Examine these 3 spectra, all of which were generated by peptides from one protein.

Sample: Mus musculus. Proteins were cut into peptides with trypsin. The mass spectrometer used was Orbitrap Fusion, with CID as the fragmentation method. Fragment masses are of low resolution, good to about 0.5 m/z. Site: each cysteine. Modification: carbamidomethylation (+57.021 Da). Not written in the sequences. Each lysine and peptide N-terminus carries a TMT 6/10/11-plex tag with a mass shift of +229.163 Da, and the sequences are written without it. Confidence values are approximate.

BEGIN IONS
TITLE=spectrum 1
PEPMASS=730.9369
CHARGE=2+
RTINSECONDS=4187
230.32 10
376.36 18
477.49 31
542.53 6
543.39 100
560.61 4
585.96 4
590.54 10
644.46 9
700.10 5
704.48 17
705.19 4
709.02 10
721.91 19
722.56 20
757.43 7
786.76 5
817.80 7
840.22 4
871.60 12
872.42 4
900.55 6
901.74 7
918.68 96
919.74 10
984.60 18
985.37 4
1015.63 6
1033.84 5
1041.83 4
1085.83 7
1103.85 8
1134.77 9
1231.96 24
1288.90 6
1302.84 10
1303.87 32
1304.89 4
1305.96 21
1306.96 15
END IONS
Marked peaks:
m/z 376.36: y1
m/z 477.49: y2
m/z 543.39: b3
m/z 590.54: y3
m/z 644.46: b4
m/z 704.48: y4
m/z 721.91: parent-H2O^2
m/z 757.43: b5
m/z 871.60: b6
m/z 872.42: b6 13C
m/z 900.55: y6-H2O
m/z 901.74: y6-NH3
m/z 918.68: y6
m/z 919.74: y6 13C
m/z 984.60: b7
m/z 1015.63: y7-H2O
m/z 1033.84: y7
m/z 1085.83: b8
m/z 1134.77: y8
Putative IDs:
#1 PTDTLNITK (confidence 99%)

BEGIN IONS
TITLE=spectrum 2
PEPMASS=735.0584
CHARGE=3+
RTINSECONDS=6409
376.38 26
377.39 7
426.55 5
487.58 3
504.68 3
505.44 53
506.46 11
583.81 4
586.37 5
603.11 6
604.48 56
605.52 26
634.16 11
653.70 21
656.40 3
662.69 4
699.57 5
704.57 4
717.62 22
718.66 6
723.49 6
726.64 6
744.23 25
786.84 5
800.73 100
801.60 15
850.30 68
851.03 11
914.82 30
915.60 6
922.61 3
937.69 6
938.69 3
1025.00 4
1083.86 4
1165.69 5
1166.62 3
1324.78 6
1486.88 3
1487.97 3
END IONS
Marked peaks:
m/z 376.38: y1
m/z 377.39: y1 13C
m/z 426.55: b2
m/z 505.44: y2
m/z 506.46: y2 13C
m/z 604.48: y3
m/z 605.52: y3 13C
m/z 634.16: b10^2
m/z 653.70: b11-H2O^2
m/z 662.69: b11^2
m/z 699.57: y4-H2O
m/z 704.57: b4
m/z 717.62: y4
m/z 718.66: y4 13C
m/z 744.23: b12^2
m/z 800.73: b13^2
m/z 850.30: b14^2
m/z 914.82: b15^2
m/z 937.69: y6
m/z 938.69: y6 13C
m/z 1165.69: b9
m/z 1166.62: b9 13C
m/z 1486.88: b12
m/z 1487.97: b12 13C
Putative IDs:
#1 PVYDGGSM[Oxidation]ITGYIVEK (confidence 95%)

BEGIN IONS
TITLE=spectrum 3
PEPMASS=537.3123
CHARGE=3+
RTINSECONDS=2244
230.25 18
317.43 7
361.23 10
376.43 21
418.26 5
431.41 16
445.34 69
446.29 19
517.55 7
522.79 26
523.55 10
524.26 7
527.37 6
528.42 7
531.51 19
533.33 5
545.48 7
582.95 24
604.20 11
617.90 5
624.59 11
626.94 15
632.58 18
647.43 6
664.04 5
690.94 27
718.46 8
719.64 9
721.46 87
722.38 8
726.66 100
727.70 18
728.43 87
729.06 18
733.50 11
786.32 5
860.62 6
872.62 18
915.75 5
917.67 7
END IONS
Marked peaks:
m/z 317.43: b1
m/z 376.43: y1
m/z 418.26: a2
m/z 445.34: b6^2
m/z 531.51: parent-H2O^3
m/z 533.33: b3
m/z 582.95: y8^2
m/z 617.90: b9^2
m/z 624.59: y3
m/z 632.58: b4
m/z 647.43: y9^2
m/z 721.46: y4
m/z 722.38: y4 13C
m/z 733.50: b5
m/z 860.62: y5-NH3
Putative IDs:
#1 SESVTRPTFK (confidence 99%)

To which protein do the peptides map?
Titin (Ttn, A2ASS6).